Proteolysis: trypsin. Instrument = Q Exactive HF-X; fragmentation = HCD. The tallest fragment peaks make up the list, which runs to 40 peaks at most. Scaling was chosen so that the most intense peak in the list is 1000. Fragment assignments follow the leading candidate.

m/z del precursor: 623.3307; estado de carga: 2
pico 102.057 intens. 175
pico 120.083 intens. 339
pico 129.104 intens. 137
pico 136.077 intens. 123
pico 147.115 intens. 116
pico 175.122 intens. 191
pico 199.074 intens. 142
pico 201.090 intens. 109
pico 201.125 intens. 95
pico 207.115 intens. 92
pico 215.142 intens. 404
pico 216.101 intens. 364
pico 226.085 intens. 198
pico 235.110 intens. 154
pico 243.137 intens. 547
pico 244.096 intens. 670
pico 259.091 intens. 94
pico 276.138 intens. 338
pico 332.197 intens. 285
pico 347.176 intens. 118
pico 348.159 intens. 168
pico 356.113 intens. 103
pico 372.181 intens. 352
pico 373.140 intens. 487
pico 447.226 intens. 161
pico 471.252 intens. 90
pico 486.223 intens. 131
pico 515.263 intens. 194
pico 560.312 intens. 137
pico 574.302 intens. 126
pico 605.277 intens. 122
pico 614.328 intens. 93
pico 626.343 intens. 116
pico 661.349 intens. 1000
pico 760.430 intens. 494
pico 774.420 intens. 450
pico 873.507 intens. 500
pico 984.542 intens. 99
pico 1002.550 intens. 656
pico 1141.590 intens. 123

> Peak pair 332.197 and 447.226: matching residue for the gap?
The two peaks differ by 115.029; this matches aspartate (D), residue mass 115.027.

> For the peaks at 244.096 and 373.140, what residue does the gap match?
A residue mass of 129.043, that of glutamate (E), matches the observed gap of 129.044.

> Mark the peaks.
y1 147.115 | y3 332.197 | y4 447.226 | y5 560.312 | y7 760.430 | y8 873.507 | y9 1002.550 | b2 244.096 | b3 373.140 | b4 486.223 | y1-H2O 129.104 | y9-H2O 984.542 | b2-H2O 226.085 | b3-NH3 356.113 | a2 216.101 | precursor-H2O^2+ 614.328 | int(VT) 201.125 | int(TL) 215.142 | imm. E 102.057

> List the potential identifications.
  NEELVTLDGQK | 99%
Probable second peptide in the scan: IEEVLSANVDR (2+), giving y1 175.122 | b2 243.137 | b3 372.181 | b4 471.252 | y5 574.302 | y7 774.420